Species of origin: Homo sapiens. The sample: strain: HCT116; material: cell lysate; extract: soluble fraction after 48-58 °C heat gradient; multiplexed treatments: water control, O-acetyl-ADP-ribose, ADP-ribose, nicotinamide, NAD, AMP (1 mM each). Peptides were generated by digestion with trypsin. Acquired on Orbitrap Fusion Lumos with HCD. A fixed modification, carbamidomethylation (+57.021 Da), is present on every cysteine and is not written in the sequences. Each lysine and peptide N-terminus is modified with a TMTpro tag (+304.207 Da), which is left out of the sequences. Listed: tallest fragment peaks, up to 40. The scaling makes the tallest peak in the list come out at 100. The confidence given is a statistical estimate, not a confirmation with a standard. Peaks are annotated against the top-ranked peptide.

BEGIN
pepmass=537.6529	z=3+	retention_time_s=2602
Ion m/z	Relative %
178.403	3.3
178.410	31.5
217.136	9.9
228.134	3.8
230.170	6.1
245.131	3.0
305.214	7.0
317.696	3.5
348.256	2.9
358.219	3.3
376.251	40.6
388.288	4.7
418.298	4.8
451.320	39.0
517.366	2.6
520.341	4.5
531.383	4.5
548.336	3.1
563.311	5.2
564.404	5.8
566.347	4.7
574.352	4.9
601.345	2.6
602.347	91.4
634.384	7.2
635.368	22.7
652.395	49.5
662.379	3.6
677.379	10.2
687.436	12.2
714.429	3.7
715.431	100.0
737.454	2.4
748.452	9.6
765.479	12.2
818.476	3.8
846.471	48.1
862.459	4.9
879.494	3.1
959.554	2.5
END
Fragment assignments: 451.320 [y1 +K], 652.395 [y3 +NS], 765.479 [y4 +L], 376.251 [b1 +A], 602.347 [b3 +PE], 715.431 [b4 +I], 846.471 [b5 +M], 959.554 [b6 +L], 520.341 [y2-H2O], 634.384 [y3-H2O], 635.368 [y3-NH3], 317.696 [y3-H2O²⁺], 748.452 [y4-NH3], 879.494 [y5-NH3], 348.256 [a1], 574.352 [a3], 687.436 [a4], 818.476 [a5], 217.136 [internal-IM-CO], 228.134 [internal-LN], 245.131 [internal-IM], 358.219 [internal-IML], 305.214 [tag ion]
Putative IDs: {"APEIMLNSK": "confident"}
Intensity explained: 82%
Bonds covered: 6 of 8
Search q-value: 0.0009
Stretches of unproven order: P2-E3, N7-S8